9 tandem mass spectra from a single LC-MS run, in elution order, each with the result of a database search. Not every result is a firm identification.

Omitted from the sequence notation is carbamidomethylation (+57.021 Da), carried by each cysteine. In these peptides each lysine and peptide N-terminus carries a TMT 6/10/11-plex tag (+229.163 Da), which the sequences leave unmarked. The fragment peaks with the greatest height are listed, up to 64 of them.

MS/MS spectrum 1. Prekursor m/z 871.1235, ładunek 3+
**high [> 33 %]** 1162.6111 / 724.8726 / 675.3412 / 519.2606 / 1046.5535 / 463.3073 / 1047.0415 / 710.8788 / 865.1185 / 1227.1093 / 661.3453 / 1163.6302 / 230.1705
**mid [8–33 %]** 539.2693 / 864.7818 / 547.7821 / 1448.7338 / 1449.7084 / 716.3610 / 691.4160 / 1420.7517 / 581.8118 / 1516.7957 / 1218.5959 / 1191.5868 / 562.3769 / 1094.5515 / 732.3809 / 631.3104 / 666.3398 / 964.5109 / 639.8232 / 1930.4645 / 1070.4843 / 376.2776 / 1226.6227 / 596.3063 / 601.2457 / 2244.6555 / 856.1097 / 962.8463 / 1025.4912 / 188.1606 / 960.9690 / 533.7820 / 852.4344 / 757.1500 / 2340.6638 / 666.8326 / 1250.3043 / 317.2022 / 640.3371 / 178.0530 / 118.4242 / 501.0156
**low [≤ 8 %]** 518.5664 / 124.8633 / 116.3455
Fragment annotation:
| m/z | ion |
|---|---|
| 376.2776 | y1 |
| 463.3073 | y2 |
| 562.3769 | y3 |
| 691.4160 | y4 |
| 964.5109 | y7 |
| 1162.6111 | y9 |
| 581.8118 | y9++ |
| 1516.7957 | y13 |
| 1046.5535 | y18++ |
| 317.2022 | b1 |
| 519.2606 | b3 |
| 732.3809 | b5 |
| 1094.5515 | b8 |
| 547.7821 | b8++ |
| 596.3063 | b9++ |
| 639.8232 | b10++ |
| 675.3412 | b11++ |
| 1448.7338 | b12 |
| 724.8726 | b12++ |
| 852.4344 | b15++ |
| 539.2693 | b8-NH3++ |
| 631.3104 | b10-NH3++ |
| 666.3398 | b11-H2O++ |
| 666.8326 | b11-NH3++ |
| 716.3610 | b12-NH3++ |
| 1420.7517 | a12 |
| 864.7818 | p-H2O+++ |
| 865.1185 | p-NH3+++ |
| 601.2457 | PTGSEE internal |
| 230.1705 | intact tag |
First choice: SSDGRPHQPSAVPTGSEEVSK isolated at M+1 (0.99)
Molecular formula: C104[13C]8H182N30[15N]2O39
Neutral mass: 2610.349 Da (M+1 peak)

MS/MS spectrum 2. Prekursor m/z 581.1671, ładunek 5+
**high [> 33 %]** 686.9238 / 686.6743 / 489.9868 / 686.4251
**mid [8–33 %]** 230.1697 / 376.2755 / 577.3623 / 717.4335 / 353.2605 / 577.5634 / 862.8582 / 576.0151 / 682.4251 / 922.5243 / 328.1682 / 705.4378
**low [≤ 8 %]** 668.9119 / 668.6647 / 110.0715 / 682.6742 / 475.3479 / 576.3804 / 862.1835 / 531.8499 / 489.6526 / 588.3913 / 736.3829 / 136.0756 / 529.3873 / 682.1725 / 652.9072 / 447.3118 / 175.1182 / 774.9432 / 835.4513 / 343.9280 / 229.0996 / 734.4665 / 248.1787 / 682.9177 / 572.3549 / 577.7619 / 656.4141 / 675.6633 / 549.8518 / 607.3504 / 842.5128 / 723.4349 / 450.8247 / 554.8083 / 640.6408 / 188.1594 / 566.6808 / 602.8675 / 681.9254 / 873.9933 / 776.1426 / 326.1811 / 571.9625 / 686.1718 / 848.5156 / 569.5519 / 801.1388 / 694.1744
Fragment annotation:
| m/z | ion |
|---|---|
| 376.2755 | y1 |
| 475.3479 | y2 |
| 576.3804 | y3 |
| 705.4378 | y4 |
| 531.8499 | y5++ |
| 588.3913 | y6++ |
| 652.9072 | y7++ |
| 717.4335 | y8++ |
| 774.9432 | y9++ |
| 873.9933 | y11++ |
| 922.5243 | y12++ |
| 529.3873 | b3++ |
| 353.2605 | b3+++ |
| 734.4665 | b7++ |
| 489.9868 | b7+++ |
| 576.0151 | b9+++ |
| 842.5128 | b14+++ |
| 577.3623 | p-H2O^5 |
| 577.5634 | p-NH3^5 |
| 230.1697 | intact tag |
| 577.7619 | p-NH3^5 M+1 |
First choice: LKKPPTDEEIKETVK isolated at M+1 (0.99)
Molecular formula: C118[13C]20H235N24[15N]5O36
Neutral mass: 2900.799 Da (M+1 peak)

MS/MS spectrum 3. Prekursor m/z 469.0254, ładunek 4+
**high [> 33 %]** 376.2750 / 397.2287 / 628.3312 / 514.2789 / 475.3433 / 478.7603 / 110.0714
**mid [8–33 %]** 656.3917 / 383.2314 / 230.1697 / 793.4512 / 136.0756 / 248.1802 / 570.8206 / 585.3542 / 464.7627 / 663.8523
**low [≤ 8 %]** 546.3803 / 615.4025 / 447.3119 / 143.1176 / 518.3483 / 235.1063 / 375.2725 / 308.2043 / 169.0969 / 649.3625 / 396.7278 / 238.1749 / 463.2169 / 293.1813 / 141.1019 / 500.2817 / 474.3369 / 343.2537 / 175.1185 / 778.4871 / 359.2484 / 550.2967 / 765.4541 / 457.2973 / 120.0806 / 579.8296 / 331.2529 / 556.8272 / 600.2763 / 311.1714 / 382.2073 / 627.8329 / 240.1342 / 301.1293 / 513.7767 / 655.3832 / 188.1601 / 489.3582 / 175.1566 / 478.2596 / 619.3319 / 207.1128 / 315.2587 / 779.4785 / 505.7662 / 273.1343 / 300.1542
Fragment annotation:
| m/z | ion |
|---|---|
| 376.2750 | y1 |
| 475.3433 | y2 |
| 238.1749 | y2++ |
| 546.3803 | y3 |
| 343.2537 | b1 |
| 457.2973 | b2 |
| 585.3542 | b3 |
| 656.3917 | b4 |
| 793.4512 | b5 |
| 397.2287 | b5++ |
| 478.7603 | b6++ |
| 514.2789 | b7++ |
| 570.8206 | b8++ |
| 628.3312 | b9++ |
| 663.8523 | b10++ |
| 359.2484 | y1-NH3 |
| 505.7662 | b7-NH3++ |
| 619.3319 | b9-H2O++ |
| 315.2587 | a1 |
| 765.4541 | a5 |
| 207.1128 | YA-CO internal |
| 235.1063 | YA internal |
| 273.1343 | HY-CO internal |
| 300.1542 | ALD internal |
| 301.1293 | HY internal |
| 463.2169 | YALD internal |
| 110.0714 | imm(H) |
| 136.0756 | imm(Y) |
| 230.1697 | intact tag |
First choice: INQAHYALDAAVK isolated at M+1 (0.99)
Molecular formula: C79[13C]8H140N20[15N]2O23
Neutral mass: 1872.072 Da (M+1 peak)

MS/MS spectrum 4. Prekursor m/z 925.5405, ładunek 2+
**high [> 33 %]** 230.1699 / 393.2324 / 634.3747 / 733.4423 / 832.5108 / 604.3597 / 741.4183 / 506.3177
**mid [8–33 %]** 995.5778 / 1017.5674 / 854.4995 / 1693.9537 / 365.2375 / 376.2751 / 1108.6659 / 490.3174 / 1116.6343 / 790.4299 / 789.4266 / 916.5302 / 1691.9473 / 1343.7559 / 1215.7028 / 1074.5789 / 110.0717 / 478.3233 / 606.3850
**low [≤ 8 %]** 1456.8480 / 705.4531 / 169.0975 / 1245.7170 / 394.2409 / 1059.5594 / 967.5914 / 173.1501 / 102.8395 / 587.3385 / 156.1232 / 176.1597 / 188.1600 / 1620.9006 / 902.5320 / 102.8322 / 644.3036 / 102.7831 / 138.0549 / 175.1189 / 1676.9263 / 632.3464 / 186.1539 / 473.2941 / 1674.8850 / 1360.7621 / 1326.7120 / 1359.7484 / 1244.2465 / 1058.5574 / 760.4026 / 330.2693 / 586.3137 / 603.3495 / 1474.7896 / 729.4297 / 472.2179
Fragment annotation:
| m/z | ion |
|---|---|
| 376.2751 | y1 |
| 490.3174 | y2 |
| 604.3597 | y3 |
| 741.4183 | y4 |
| 854.4995 | y5 |
| 1017.5674 | y6 |
| 1116.6343 | y7 |
| 1215.7028 | y8 |
| 1343.7559 | y9 |
| 1456.8480 | y10 |
| 393.2324 | b1 |
| 506.3177 | b2 |
| 634.3747 | b3 |
| 733.4423 | b4 |
| 832.5108 | b5 |
| 995.5778 | b6 |
| 1108.6659 | b7 |
| 1245.7170 | b8 |
| 1359.7484 | b9 |
| 473.2941 | y2-NH3 |
| 587.3385 | y3-NH3 |
| 365.2375 | a1 |
| 478.3233 | a2 |
| 606.3850 | a3 |
| 705.4531 | a4 |
| 916.5302 | p-NH3++ |
| 110.0717 | imm(H) |
| 230.1699 | intact tag |
| 1360.7621 | b9 M+1 |
First choice: YIQVVYLHNNK isolated at M+1 (0.99)
Molecular formula: C81[13C]8H139N19[15N]2O21
Neutral mass: 1849.066 Da (M+1 peak)

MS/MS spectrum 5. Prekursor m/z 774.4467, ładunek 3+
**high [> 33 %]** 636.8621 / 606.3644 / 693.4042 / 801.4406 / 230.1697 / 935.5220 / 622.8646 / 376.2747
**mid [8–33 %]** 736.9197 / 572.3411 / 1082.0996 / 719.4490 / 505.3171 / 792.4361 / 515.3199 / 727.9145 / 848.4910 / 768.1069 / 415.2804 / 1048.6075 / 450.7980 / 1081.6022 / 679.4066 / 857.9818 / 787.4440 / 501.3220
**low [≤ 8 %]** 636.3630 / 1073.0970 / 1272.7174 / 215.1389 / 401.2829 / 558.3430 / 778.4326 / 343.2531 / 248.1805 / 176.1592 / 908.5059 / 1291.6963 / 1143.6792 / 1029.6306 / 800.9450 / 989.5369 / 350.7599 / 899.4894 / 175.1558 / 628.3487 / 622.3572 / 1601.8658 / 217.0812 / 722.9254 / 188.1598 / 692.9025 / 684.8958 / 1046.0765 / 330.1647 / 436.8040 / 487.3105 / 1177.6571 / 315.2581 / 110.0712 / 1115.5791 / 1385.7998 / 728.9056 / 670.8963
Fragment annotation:
| m/z | ion |
|---|---|
| 376.2747 | y1 |
| 505.3171 | y2 |
| 606.3644 | y3 |
| 719.4490 | y4 |
| 848.4910 | y5 |
| 935.5220 | y6 |
| 1048.6075 | y7 |
| 1177.6571 | y8 |
| 1291.6963 | y9 |
| 989.5369 | y13++ |
| 343.2531 | b1 |
| 350.7599 | b2++ |
| 415.2804 | b3++ |
| 450.7980 | b4++ |
| 1029.6306 | b5 |
| 515.3199 | b5++ |
| 1143.6792 | b6 |
| 572.3411 | b6++ |
| 1272.7174 | b7 |
| 636.8621 | b7++ |
| 1385.7998 | b8 |
| 693.4042 | b8++ |
| 736.9197 | b9++ |
| 1601.8658 | b10 |
| 801.4406 | b10++ |
| 857.9818 | b11++ |
| 908.5059 | b12++ |
| 487.3105 | y2-H2O |
| 628.3487 | b7-NH3++ |
| 684.8958 | b8-NH3++ |
| 727.9145 | b9-H2O++ |
| 792.4361 | b10-H2O++ |
| 315.2581 | a1 |
| 768.1069 | p-H2O+++ |
| 215.1389 | IT internal |
| 217.0812 | SE internal |
| 330.1647 | ELS internal |
| 558.3430 | KEA internal |
| 230.1697 | intact tag |
First choice: LKEAENELSEITEK isolated at M+1 (0.99)
Molecular formula: C93[13C]12H177N20[15N]3O34
Neutral mass: 2320.318 Da (M+1 peak)

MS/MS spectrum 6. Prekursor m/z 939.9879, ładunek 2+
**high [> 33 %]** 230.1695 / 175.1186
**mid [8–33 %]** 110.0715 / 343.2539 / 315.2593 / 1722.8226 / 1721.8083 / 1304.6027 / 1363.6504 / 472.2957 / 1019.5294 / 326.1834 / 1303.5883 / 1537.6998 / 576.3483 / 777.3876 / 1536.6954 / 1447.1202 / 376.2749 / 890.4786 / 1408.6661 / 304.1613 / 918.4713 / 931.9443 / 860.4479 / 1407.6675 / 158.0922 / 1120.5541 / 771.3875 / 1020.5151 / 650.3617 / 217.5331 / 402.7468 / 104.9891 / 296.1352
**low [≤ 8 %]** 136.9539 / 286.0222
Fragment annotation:
| m/z | ion |
|---|---|
| 175.1186 | y1 |
| 304.1613 | y2 |
| 860.4479 | y7 |
| 1407.6675 | y11 |
| 1536.6954 | y12 |
| 343.2539 | b1 |
| 472.2957 | b2 |
| 777.3876 | b4 |
| 890.4786 | b5 |
| 1019.5294 | b6 |
| 1120.5541 | b7 |
| 1363.6504 | b9 |
| 158.0922 | y1-NH3 |
| 315.2593 | a1 |
| 230.1695 | intact tag |
| 1408.6661 | y11 M+1 |
| 1537.6998 | y12 M+1 |
First choice: IESW[+31.9898]LETNELVER (0.90)
Molecular formula: C79[13C]4H132N19[15N]O29
Neutral mass: 1877.961 Da

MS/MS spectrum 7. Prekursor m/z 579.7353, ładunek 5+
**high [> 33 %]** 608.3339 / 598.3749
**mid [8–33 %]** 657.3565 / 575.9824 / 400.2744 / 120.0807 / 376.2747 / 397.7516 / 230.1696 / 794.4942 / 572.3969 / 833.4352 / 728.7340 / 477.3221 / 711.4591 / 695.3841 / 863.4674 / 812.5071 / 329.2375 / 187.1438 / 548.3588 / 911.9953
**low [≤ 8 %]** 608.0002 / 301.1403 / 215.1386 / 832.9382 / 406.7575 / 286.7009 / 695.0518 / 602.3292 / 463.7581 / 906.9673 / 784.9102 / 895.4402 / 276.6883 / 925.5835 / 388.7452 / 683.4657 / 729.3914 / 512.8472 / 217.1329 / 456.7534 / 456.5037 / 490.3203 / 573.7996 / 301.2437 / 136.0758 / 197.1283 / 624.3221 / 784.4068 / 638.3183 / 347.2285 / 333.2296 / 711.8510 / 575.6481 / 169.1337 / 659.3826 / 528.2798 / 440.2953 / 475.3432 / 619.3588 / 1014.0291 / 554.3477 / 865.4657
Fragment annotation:
| m/z | ion |
|---|---|
| 376.2747 | y1 |
| 477.3221 | y2 |
| 548.3588 | y3 |
| 463.7581 | y6++ |
| 528.2798 | y7++ |
| 863.4674 | y11++ |
| 575.9824 | y11+++ |
| 911.9953 | y12++ |
| 608.3339 | y12+++ |
| 657.3565 | y13+++ |
| 695.0518 | y14+++ |
| 728.7340 | y15+++ |
| 329.2375 | b1 |
| 400.2744 | b2 |
| 598.3749 | b4 |
| 711.4591 | b5 |
| 812.5071 | b6 |
| 925.5835 | b7 |
| 794.4942 | b6-H2O |
| 301.2437 | a1 |
| 683.4657 | a5 |
| 187.1438 | TI-CO internal |
| 197.1283 | TI-H2O internal |
| 215.1386 | TI internal |
| 120.0807 | imm(F) |
| 230.1696 | intact tag |
| 695.3841 | y14+++ M+1 |
First choice: VAPTITLFPPSKEELNEATK plus a sodium ion in place of a proton (+21.982 Da), site not determined (0.90)
Neutral mass: 2893.640 Da

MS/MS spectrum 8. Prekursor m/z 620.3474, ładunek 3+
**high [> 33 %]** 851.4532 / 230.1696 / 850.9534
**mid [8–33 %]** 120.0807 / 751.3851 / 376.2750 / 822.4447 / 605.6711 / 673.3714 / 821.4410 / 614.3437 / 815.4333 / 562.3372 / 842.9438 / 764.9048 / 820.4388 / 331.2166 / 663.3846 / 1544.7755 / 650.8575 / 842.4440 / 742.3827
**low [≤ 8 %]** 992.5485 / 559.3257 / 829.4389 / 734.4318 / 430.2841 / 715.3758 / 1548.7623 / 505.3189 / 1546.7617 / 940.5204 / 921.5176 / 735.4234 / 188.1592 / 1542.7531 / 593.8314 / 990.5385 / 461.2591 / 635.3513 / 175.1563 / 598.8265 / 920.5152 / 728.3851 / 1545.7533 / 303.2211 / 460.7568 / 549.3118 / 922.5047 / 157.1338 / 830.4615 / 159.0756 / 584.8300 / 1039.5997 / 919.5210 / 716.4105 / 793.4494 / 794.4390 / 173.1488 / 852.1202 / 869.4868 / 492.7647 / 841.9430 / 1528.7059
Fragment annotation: nothing assigned
First choice: no confident match
Neutral mass: 1858.020 Da

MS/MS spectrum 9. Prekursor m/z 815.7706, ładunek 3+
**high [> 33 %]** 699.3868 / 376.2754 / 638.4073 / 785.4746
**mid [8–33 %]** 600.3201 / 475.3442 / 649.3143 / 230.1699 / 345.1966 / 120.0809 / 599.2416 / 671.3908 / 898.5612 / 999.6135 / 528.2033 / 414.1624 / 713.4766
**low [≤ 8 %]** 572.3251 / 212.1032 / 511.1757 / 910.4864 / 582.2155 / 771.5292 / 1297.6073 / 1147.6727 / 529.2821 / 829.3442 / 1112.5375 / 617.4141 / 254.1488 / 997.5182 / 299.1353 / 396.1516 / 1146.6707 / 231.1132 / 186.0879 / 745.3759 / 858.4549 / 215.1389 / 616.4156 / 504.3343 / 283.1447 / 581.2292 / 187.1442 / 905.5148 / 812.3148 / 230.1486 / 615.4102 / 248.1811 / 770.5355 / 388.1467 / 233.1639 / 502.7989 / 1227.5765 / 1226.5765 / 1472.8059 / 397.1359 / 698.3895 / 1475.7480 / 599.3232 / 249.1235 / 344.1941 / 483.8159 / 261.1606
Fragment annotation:
| m/z | ion |
|---|---|
| 376.2754 | y1 |
| 475.3442 | y2 |
| 638.4073 | y3 |
| 785.4746 | y4 |
| 898.5612 | y5 |
| 999.6135 | y6 |
| 1146.6707 | y7 |
| 345.1966 | b1 |
| 529.2821 | b3 |
| 600.3201 | b4 |
| 699.3868 | b5 |
| 910.4864 | b7 |
| 997.5182 | b8 |
| 1112.5375 | b9 |
| 1226.5765 | b10 |
| 1297.6073 | b11 |
| 572.3251 | a4 |
| 671.3908 | a5 |
| 186.0879 | NA internal |
| 187.1442 | TL-CO internal |
| 212.1032 | PN internal |
| 215.1389 | TL internal |
| 231.1132 | FT-H2O internal |
| 233.1639 | LF-CO internal |
| 249.1235 | FT internal |
| 261.1606 | LF internal |
| 299.1353 | PNS internal |
| 388.1467 | SDNA internal |
| 414.1624 | PNSD internal |
| 528.2033 | PNSDN internal |
| 599.2416 | PNSDNA internal |
| 120.0809 | imm(F) |
| 230.1699 | intact tag |
| 1147.6727 | y7 M+1 |
| 1227.5765 | b10 M+1 |
First choice: DPSAVPNSDNAFTLFYVK isolated at M+2 (0.99)
Molecular formula: C107[13C]8H173N23[15N]2O33
Neutral mass: 2444.290 Da (M+2 peak)

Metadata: Origin (species): Gallus gallus. The study examines how reticuloendotheliosis virus infection changes the proteome of the chicken bursa of Fabricius over time. Uninfected control chickens were compared with chickens 7, 14, 21 and 28 days after intraperitoneal infection, three chickens per group, using TMT labelling with all groups pooled in each multiplexed set. Digestion was done with trypsin. The instrument was Q Exactive Plus, and the fragmentation method was HCD.